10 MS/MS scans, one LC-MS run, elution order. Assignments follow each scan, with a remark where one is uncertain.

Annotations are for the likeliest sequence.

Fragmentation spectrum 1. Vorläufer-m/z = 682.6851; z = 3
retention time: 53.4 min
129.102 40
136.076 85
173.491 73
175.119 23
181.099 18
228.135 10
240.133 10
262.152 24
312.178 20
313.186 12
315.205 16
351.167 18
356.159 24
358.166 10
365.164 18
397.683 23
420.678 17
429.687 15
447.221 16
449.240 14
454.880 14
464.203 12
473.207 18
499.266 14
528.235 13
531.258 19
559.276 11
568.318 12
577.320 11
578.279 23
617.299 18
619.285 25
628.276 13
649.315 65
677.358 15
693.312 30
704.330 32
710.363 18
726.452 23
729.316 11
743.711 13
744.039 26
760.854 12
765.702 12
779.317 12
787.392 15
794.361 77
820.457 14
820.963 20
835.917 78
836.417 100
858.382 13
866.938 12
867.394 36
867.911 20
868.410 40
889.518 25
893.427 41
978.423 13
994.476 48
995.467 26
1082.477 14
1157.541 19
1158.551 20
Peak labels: 136.076 imm(Y); 794.361 y6; 994.476 y8; 893.427 y7; 693.312 y5; 889.518 b7; 397.683 y6^2; 726.452 b6; 578.279 y4; 175.119 y1; 1158.551 y9 M+1; 312.178 y2; 1157.541 y9; 315.205 b2; 447.221 y7^2; 449.240 y3; 568.318 b9-H2O^2; 577.320 b9^2
Leading candidate: KK(cm)VLAQYYTVTDEHHR
Certainty: 70%
Not ruled out: something else [30%]

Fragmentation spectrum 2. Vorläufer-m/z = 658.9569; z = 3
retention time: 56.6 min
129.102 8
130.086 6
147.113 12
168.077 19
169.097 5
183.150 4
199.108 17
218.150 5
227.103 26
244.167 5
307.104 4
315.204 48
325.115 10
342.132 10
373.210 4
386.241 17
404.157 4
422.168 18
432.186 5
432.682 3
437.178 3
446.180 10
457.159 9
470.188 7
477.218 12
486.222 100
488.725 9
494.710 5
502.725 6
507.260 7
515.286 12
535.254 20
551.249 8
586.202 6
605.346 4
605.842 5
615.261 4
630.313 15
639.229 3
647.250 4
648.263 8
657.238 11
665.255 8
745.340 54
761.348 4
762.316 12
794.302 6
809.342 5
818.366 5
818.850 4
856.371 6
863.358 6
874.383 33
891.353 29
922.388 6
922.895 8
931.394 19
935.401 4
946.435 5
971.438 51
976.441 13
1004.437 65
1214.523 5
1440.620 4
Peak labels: nothing assigned
Leading candidate: unassigned

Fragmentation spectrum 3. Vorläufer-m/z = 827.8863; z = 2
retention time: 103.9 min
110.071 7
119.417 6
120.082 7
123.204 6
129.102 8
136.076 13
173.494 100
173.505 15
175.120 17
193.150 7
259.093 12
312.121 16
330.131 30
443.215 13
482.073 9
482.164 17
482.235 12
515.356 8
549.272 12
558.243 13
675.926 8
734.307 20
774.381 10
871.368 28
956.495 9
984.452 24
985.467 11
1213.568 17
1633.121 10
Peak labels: 330.131 b3; 871.368 y7; 984.452 y8; 734.307 y6; 175.120 y1; 312.121 b3-H2O; 443.215 b4; 558.243 b5; 259.093 b2; 549.272 y9^2; 110.071 imm(H)
Leading candidate: (fo)-ETALDILHNENSDR
Certainty: 90%

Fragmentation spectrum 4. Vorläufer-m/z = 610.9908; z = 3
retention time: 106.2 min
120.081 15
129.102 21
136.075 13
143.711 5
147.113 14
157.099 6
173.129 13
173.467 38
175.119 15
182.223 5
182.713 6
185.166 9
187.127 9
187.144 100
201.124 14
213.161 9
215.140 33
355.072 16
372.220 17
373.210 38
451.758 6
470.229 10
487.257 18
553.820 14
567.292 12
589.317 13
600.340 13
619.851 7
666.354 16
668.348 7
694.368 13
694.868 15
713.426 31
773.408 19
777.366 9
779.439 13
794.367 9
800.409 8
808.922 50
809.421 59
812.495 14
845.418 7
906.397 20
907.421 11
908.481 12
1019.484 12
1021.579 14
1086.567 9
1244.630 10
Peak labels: 187.144 a2; 809.421 y16^2 M+1; 808.922 y16^2; 373.210 b4; 215.140 b2; 713.426 y6; 129.102 y1-H2O; 906.397 b10; 773.408 y15^2; 487.257 y4; 694.868 y13^2 M+1; 147.113 y1; 812.495 y7; 600.340 y5; 694.368 y13^2; 1019.484 b11; 470.229 y4-NH3; 185.166 int LV-CO; 213.161 int LV; 800.409 y16-NH3^2
Leading candidate: TLASAGGPDNLVLLNPEK + a sodium ion in place of a proton (+21.982 Da) (site open)
Certainty: 90%

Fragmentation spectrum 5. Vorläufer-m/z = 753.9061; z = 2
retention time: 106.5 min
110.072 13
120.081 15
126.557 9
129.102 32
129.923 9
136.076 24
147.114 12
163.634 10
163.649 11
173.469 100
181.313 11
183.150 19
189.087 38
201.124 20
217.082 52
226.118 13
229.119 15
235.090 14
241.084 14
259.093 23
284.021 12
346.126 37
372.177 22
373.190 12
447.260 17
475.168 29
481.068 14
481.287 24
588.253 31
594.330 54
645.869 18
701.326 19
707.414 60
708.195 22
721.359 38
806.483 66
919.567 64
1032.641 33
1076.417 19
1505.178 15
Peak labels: 806.483 y6; 919.567 y7; 707.414 y5; 594.330 y4; 217.082 b2; 189.087 a2; 346.126 b3; 1032.641 y8; 129.102 y1-H2O; 588.253 b5; 475.168 b4; 259.093 int EE; 372.177 int EEL; 645.869 y10^2; 447.260 y3; 120.081 imm(F); 241.084 int EE-H2O; 147.114 y1
Leading candidate: SEEELLVIFNK(cm)K
Certainty: 75%
Not ruled out: something else [25%]

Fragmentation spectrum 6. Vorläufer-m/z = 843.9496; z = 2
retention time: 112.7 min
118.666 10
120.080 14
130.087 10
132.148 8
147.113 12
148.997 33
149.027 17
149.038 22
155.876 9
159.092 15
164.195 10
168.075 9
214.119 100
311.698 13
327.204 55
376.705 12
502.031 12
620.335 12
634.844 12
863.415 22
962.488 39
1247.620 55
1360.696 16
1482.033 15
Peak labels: 214.119 b2; 327.204 b3; 1247.620 y12; 962.488 y9; 863.415 y8; 1360.696 y13; 147.113 y1; 620.335 y6; 130.087 y1-NH3
Leading candidate: VNIIGEVVDQGSTN(deam)LK
Certainty: 75%
Not ruled out: something else [25%]

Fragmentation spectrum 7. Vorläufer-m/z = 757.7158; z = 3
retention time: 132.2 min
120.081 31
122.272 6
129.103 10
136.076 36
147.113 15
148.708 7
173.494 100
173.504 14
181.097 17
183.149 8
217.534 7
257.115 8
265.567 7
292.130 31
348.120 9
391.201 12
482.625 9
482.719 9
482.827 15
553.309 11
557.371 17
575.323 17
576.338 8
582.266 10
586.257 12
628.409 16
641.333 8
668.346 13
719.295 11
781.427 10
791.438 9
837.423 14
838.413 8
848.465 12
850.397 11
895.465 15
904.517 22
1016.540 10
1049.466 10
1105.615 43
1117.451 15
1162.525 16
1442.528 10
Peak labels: 1105.615 y9; 136.076 imm(Y); 292.130 b2; 147.113 y1; 895.465 y7; 668.346 y5; 391.201 b3; 719.295 b7-H2O; 553.309 y9^2; 850.397 b8; 129.103 y1-H2O; 781.427 y6
Leading candidate: YQVSSN(deam)GIQSTPLNLATYWK
Certainty: 90%

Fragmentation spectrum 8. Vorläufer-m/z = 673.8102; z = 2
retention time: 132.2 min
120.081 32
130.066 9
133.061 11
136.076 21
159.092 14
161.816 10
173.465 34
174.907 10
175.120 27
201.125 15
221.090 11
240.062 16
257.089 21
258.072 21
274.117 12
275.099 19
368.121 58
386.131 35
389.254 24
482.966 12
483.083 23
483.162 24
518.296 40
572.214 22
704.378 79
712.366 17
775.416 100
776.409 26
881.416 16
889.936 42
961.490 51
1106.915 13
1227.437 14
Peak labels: 775.416 y6; 704.378 y5; 368.121 b3-H2O; 961.490 y7; 518.296 y4; 386.131 b3; 175.120 y1; 389.254 y3; 572.214 b4; 258.072 b2; 240.062 b2-H2O; 159.092 imm(W)
Leading candidate: (fo)-NDQWAWETLR
Certainty: 85%
Not ruled out: something else [15%]

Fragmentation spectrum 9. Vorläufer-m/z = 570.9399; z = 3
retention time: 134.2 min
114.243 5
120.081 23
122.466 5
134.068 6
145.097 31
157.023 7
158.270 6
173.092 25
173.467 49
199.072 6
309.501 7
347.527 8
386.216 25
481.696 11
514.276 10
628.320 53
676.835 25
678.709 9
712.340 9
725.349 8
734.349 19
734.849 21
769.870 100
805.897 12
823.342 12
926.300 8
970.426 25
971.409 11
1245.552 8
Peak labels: 769.870 y16^2; 628.320 y8; 145.097 a2; 970.426 b9; 386.216 y4; 173.092 b2; 676.835 y14^2; 120.081 imm(F); 734.849 y15^2 M+1; 734.349 y15^2; 823.342 b8; 514.276 y6; 725.349 y15-H2O^2
Leading candidate: TAADELEAFLGGGAPGGR, carrying a sodium ion in place of a proton (+21.982 Da) at an undetermined site
Certainty: 40%
Not ruled out: something else [60%]

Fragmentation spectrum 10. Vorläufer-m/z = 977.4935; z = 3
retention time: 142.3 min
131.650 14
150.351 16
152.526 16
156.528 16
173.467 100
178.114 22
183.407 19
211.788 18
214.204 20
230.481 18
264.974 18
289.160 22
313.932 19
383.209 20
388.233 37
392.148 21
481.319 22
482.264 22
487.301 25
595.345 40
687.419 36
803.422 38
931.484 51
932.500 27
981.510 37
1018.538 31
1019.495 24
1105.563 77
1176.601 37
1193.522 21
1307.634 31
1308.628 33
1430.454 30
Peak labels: 1105.563 y10; 931.484 y8; 595.345 b6; 1176.601 y11; 388.233 y3; 981.510 b10-H2O; 687.419 y6; 1308.628 y12 M+1; 1018.538 y9; 1307.634 y12; 487.301 y4; 482.264 b5; 289.160 y2
Leading candidate: IDGPVISESTPIAETIMASSN(deam)ESLVVNR
Certainty: 85%
Not ruled out: something else [15%]

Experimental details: Source organism: Homo sapiens. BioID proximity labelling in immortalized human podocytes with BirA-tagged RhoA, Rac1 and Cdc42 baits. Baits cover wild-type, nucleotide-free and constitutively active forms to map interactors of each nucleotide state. Proteins were digested with trypsin. Instrument of acquisition: Orbitrap Fusion.